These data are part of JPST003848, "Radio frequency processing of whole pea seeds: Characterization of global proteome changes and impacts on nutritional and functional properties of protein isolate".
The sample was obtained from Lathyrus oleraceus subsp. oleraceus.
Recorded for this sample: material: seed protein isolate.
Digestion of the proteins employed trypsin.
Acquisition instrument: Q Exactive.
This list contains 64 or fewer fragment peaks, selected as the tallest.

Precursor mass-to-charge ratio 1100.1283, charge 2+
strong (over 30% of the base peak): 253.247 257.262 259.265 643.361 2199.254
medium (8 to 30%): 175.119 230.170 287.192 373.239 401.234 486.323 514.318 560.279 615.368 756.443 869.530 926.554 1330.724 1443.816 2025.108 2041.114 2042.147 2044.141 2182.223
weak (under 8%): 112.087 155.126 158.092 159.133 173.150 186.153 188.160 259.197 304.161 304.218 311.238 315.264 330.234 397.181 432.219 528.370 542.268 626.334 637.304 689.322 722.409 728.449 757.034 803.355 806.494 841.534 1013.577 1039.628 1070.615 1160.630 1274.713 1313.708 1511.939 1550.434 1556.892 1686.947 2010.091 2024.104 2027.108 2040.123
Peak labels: y1 +R (175.119), y2 +E (304.161), y3 +Q (432.219), y4 +Q (560.279), y5 +E (689.322), y6 +N (803.355), y7 +K(tmt) (1160.630), y9 +GL (1330.724), y10 +L (1443.816), y10(2+) (722.409), y11 +L (1556.892), b1 +(tmt)-G (287.192), b2 +N (401.234), b3 +L (514.318), b4 +E (643.361), b5 +L (756.443), b6 +L (869.530), b7 +G (926.554), b8 +L (1039.628), y1-NH3 (158.092), y4-H2O (542.268), y9-NH3 (1313.708), b4-NH3 (626.334), a1 (259.197), a2 (373.239), a3 (486.323), a4 (615.368), a5 (728.449), a6 (841.534), precursor (2199.254), internal-GLK(tmt) (528.370), immonium R-NH3 (112.087), cleaved tag (230.170)
Candidate sequences:
* (tmt)-GNLELLGLK(tmt)NEQQER: confident
Molecular formula: C89[13C]8H165N25[15N]2O30
Calculated mass: 2198.2425 Da
Intensity explained: 52%
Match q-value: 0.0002
Residues the ladder does not order: none